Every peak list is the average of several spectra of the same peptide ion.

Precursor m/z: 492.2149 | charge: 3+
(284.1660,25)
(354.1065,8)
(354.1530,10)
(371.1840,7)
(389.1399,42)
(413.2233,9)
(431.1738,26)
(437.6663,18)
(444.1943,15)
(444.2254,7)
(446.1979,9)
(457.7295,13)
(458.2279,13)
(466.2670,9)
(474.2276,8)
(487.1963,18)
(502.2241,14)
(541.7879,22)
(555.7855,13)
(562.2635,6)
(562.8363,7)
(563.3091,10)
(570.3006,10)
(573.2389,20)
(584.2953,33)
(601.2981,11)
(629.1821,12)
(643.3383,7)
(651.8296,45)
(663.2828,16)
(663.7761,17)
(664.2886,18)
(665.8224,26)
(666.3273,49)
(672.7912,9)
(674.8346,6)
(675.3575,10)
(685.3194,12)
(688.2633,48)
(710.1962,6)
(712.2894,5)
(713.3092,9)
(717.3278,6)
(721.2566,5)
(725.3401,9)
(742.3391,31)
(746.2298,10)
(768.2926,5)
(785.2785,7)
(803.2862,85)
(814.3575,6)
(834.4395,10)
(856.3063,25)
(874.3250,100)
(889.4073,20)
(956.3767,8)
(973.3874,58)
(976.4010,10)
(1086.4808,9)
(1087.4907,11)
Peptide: MQEIVADDEC[Carbamidomethyl]HK, 99%
Modifications: carbamidomethylation on C10 | Formula: C59H95N17O23S2 | Monoisotopic mass: 1473.6228 Da | Order taken from the database: M1-E3, H11-K12
Peak assignments: y2+ = 284.1660, internal-QEI = 371.1840, b3+ = 389.1399, y7++ = 437.6663, y3+ = 444.1943, a4+ = 474.2276, y8++ = 487.1963, b4+ = 502.2241, y4+ = 573.2389, b5+ = 601.2981, y11-H2O++ = 663.2828, y11-NH3++ = 663.7761, y11-NH3++ isotope = 664.2886, y5+ = 688.2633, y6-H2O+ = 785.2785, y6+ = 803.2862, y7-H2O+ = 856.3063, y7+ = 874.3250, y8-NH3+ = 956.3767, y8+ = 973.3874, y9+ = 1086.4808, y9+ isotope = 1087.4907

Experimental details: The specimen is from Zea mays. The data were collected using CID fragmentation.